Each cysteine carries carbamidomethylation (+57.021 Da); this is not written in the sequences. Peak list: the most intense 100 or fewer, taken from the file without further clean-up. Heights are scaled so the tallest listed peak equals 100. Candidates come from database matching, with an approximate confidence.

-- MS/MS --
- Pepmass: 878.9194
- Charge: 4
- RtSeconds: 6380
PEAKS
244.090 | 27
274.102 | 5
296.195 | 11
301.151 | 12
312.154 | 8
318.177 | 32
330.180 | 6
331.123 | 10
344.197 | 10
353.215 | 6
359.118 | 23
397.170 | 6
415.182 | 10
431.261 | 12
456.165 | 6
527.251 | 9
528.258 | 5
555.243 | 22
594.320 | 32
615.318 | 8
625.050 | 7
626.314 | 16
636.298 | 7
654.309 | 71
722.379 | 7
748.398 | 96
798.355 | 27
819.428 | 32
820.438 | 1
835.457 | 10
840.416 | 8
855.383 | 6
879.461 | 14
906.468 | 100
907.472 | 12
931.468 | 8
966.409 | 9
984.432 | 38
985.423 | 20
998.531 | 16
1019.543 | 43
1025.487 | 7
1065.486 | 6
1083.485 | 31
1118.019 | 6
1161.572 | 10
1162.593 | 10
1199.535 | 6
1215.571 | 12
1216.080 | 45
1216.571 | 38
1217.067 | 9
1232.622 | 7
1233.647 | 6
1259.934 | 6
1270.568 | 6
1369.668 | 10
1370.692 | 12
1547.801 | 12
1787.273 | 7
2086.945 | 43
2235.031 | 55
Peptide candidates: {"DQDPVVGSGEVPVFGVDMWEHAYYLQYLNGK": "secure"}
PTMs: none | Calculated monoisotopic mass: 3511.6395 Da | Precursor mass error: +2.6 ppm | Intensity explained: 47% | Protein's organism: Sordaria macrospora | Observed mass: 3511.648 Da
Ions assigned:
654.309  b6
2086.945  y17
984.432  b10
594.320  y5
318.177  y3
1083.485  b11
244.090  b2
798.355  b8
359.118  b3
555.243  b5
998.531  y8
626.314  a6
1215.571  y20²⁺
301.151  y3-NH3
431.261  y4
296.195  PVV internal
331.123  a3
1369.668  y11
1161.572  y9
344.197  PVF internal
835.457  y7
966.409  b10-H2O
312.154  DPV internal
636.298  b6-H2O
722.379  y6
1232.622  y10
855.383  b9
456.165  b4
1065.486  b11-H2O
353.215  PVVG internal
274.102  SGE internal

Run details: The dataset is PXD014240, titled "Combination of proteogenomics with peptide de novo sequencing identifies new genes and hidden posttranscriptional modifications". Sample: Sordaria macrospora. The sample: strain: R19027 (wild type); genotype: wild type; genome: PRJNA391581; material: mycelium; time: 7 days; medium: BMM liquid medium; method: trypsin digestion, pH 8. Protein cleavage by trypsin.